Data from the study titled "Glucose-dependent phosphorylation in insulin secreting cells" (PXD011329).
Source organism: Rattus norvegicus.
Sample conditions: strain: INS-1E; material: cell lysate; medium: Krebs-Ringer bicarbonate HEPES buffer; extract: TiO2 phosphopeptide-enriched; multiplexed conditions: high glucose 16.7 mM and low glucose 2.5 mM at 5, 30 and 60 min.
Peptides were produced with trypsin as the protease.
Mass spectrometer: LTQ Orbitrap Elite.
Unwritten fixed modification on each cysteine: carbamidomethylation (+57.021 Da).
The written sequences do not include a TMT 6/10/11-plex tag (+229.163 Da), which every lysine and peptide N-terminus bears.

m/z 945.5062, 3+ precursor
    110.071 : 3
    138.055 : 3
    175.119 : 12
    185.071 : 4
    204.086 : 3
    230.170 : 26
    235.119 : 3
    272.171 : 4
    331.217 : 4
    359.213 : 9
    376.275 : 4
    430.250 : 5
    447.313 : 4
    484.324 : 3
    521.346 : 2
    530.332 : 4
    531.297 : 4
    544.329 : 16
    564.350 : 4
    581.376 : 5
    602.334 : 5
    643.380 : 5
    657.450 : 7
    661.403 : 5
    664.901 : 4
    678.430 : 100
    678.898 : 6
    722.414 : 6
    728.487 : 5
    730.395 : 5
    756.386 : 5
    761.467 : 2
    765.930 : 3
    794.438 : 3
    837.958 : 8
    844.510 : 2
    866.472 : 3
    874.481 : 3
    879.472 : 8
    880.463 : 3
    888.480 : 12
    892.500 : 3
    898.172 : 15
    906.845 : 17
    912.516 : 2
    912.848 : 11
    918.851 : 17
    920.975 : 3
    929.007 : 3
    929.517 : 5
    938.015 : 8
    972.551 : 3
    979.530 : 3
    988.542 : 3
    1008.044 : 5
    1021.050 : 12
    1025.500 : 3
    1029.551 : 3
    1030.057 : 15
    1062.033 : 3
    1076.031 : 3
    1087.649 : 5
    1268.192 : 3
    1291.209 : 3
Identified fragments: {"175.119": "y1+", "484.324": "y4+", "581.376": "y5+", "678.430": "y6+", "359.213": "b1+", "430.250": "b2+", "531.297": "b3+", "602.334": "b4+", "730.395": "b5+", "1087.649": "b6+", "544.329": "b6++", "643.380": "b8++", "678.898": "b9++", "722.414": "b10++", "765.930": "b11++", "794.438": "b12++", "837.958": "b13++", "888.480": "b14++", "938.015": "b15++", "988.542": "b16++", "564.350": "y5-NH3+", "661.403": "y6-NH3+", "761.467": "y7-H3PO4+", "879.472": "b14-H2O++", "929.007": "b15-H2O++", "979.530": "b16-H2O++", "1030.057": "b17-H3PO4++", "331.217": "a1+", "912.848": "precursor-H3PO4+++", "230.170": "cleaved tag", "929.517": "b15-H2O++ 13C"}
ID: EATAQKPTASSGSTVTT[Phospho]PPPLVR
Confidence: favoured
Other candidates: EATAQKPTASSGST[Phospho]VTTPPPLVR - outside chance; EATAQKPTASSGSTVT[Phospho]TPPPLVR - outside chance
These differ only in where the modification sits.
Source protein: GATA zinc finger domain containing 2A (Gatad2a, A0ABK0LDI1); Position in protein: 169-191; Species: Rattus norvegicus; Neutral mass: 2833.497 Da